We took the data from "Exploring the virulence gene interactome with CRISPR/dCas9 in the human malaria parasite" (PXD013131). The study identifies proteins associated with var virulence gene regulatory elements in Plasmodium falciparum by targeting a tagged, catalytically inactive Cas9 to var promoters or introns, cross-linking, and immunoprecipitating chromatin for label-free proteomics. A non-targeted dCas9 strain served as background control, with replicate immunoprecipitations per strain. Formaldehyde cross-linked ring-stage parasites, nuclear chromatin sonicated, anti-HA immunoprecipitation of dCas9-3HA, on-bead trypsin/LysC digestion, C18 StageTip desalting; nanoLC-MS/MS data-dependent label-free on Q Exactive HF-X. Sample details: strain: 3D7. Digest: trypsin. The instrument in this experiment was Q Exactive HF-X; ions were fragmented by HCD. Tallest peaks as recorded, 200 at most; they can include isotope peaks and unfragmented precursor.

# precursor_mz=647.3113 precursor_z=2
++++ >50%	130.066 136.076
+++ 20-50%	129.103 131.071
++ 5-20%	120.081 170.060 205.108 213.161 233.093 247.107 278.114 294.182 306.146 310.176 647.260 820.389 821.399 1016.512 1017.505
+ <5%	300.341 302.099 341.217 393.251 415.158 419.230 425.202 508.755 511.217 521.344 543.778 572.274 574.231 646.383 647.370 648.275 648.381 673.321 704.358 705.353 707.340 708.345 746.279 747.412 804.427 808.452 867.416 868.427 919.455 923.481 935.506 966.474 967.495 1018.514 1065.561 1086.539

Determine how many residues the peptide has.
A total of 10 residues.

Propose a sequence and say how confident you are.
YNPVFTFDYK
Est. probability: 0.99

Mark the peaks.
120.081: imm. F | 129.103: y1-H2O | 136.076: imm. Y | 278.114: b2 | 310.176: y2 | 425.202: y3 | 508.755: y8++ | 511.217: internal FTFD | 572.274: y4 | 673.321: y5 | 707.340: internal PVFTFD | 708.345: internal PVFTFD iso1 | 820.389: y6 | 821.399: y6 iso1 | 919.455: y7 | 1016.512: y8